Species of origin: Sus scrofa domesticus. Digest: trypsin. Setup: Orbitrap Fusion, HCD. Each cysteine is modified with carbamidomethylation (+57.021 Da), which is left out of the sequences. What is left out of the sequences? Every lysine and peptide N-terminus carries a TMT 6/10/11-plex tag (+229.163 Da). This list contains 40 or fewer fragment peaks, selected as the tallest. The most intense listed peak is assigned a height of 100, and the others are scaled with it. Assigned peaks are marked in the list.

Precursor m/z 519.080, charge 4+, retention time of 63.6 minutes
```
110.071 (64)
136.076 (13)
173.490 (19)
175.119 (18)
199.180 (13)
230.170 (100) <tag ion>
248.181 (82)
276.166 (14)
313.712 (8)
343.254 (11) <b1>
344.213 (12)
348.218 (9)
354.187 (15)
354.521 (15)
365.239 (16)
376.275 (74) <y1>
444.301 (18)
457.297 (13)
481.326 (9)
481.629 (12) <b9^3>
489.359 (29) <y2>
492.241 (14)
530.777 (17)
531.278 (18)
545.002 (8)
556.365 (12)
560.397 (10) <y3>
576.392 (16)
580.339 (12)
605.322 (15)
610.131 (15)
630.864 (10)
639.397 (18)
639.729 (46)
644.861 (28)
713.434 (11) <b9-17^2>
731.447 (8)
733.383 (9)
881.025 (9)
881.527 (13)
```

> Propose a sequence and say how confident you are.
IRIEGTKGEAALK - very strong

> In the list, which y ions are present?
y1, y2 and y3.

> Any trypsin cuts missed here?
The sequence shows 2: after R2 and K7.